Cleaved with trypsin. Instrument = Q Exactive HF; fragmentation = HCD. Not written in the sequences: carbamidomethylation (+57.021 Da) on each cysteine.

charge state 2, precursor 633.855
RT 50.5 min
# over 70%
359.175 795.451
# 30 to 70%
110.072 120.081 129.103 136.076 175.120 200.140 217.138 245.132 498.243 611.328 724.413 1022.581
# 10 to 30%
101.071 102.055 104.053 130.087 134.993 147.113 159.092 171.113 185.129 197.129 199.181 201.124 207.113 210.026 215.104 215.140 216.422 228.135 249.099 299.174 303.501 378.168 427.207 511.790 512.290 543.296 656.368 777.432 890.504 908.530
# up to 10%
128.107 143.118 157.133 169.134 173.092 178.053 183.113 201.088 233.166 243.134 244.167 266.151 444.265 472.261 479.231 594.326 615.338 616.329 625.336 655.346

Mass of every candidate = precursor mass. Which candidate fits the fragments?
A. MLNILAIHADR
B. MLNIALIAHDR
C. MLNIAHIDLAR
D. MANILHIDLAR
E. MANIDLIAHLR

B fits best.

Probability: 99%
Marked peaks:
M immonium: 104.05
H immonium: 110.07
internal IA-CO: 157.13
y1: 175.12
internal IA: 185.13
internal LN-CO: 200.14
a2: 217.14
internal LN: 228.14
b2: 245.13
internal NIA: 299.17
b3: 359.18
y3: 427.21
a4: 444.27
b4: 472.26
y4: 498.24
y9++: 511.79
y9++ isotope: 512.29
b5: 543.30
y5: 611.33
precursor-NH3++: 625.34
y6: 724.41
y7-H2O: 777.43
y7: 795.45
y8: 908.53
y9: 1022.58